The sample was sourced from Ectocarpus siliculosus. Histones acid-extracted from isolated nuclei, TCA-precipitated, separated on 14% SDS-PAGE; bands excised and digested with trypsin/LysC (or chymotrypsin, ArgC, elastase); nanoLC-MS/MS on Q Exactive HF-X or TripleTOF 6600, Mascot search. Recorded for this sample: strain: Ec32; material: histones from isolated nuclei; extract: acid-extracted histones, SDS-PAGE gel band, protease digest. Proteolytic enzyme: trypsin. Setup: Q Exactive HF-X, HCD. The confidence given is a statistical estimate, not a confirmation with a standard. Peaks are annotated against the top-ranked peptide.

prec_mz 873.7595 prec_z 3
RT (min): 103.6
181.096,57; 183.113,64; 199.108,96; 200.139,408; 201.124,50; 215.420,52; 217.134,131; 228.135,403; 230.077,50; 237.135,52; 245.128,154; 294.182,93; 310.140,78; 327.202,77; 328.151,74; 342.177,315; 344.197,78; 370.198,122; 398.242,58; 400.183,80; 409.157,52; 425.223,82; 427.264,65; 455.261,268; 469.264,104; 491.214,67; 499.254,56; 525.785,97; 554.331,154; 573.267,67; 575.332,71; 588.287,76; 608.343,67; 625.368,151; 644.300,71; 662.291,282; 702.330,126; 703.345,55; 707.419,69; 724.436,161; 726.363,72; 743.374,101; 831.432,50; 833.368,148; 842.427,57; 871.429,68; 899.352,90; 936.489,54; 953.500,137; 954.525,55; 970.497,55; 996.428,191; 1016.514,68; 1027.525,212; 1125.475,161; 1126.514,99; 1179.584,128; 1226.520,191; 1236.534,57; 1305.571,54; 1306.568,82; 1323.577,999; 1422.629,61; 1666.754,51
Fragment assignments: 294.182 y2, 425.223 y3, 588.287 y4, 702.330 y5, 833.368 y6, 996.428 y7, 1125.475 y8, 1226.520 y9, 1323.577 y10, 662.291 y10++, 1422.629 y11, 1666.754 y13, 228.135 b2, 342.177 b3, 455.261 b4, 554.331 b5, 625.368 b6, 724.436 b7, 953.500 b9, 1305.571 y10-H2O, 608.343 b6-NH3, 936.489 b9-NH3, 200.139 a2, 427.264 a4, 181.096 internal PT-H2O, 199.108 internal PT, 217.134 internal PF-CO, 230.077 internal ND, 245.128 internal PF, 310.140 internal PTE-H2O, 327.202 internal NIV, 328.151 internal PTE, 344.197 internal PFV, 398.242 internal NIVA, 400.183 internal AVND, 409.157 internal YMN, 491.214 internal PTEY, 1306.568 y10-H2O isotope
Proposed peptides: {"NINIVAVNDPFVPTEYMNYMFK": "99%"}
Modified residues: none
Molecular formula: C121H179N27O34S2
Monoisotopic mass: 2618.2549 Da
Share of listed intensity explained: 74%
Bond coverage: 17 of 21
Protein: Glyceraldehyde-3-phosphate dehydrogenase (Esi_0378_0002, D7FZL5)
Position in protein: 26-47
Organism: Ectocarpus siliculosus
Stretches of unproven order: N1-I2, N8-D9, P10-F11, F21-K22